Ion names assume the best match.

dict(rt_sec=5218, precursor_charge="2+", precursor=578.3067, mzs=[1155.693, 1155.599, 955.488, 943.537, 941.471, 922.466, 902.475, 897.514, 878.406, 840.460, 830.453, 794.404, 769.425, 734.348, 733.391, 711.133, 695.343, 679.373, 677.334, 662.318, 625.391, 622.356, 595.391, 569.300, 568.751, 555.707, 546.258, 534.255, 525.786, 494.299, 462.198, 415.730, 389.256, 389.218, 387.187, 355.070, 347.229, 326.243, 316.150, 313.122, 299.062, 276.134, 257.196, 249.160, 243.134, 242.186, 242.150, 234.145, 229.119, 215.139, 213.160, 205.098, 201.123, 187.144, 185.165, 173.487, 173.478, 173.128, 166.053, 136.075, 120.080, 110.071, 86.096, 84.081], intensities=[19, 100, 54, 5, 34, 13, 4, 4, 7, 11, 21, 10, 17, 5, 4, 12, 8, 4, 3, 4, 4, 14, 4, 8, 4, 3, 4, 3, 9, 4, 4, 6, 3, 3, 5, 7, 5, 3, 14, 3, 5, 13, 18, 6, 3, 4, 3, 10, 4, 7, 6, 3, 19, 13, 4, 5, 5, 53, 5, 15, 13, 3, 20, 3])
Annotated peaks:
ion	m/z
prec	1155.60
y9	955.49
a2	173.13
immonium L/I	86.10
b2	201.12
y7	769.43
y6	622.36
b3	316.15
int AFG	276.13
immonium F	120.08
b9	922.47
y8	840.46
y2	234.15
b10++	525.79
prec-H2O++	569.30
b4	387.19
y3	347.23
b7	662.32
y4	494.30
int LK	242.19
int LD	229.12
immonium K-NH3	84.08
int FLK	389.26
int GAFL	389.22
b5	534.26
int FG	205.10
Proposed peptides:
* SLDAFGAFLKS, confident, 99%
Precursor mass error: +1.4 ppm
Matched intensity: 60%
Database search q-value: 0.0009
Source protein: Zinc finger protein with KRAB and SCAN domains 1 (ZKSCAN1, P17029)
Residues: 551-561
Residues the ladder does not order: S1-L2, G6-A7

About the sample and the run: The sample was obtained from Homo sapiens. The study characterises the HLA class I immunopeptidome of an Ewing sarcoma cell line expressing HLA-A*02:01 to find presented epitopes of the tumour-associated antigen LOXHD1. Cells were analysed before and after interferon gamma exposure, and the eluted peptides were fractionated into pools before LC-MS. These are peptides measured without any protease digest. Instrument = Orbitrap Fusion.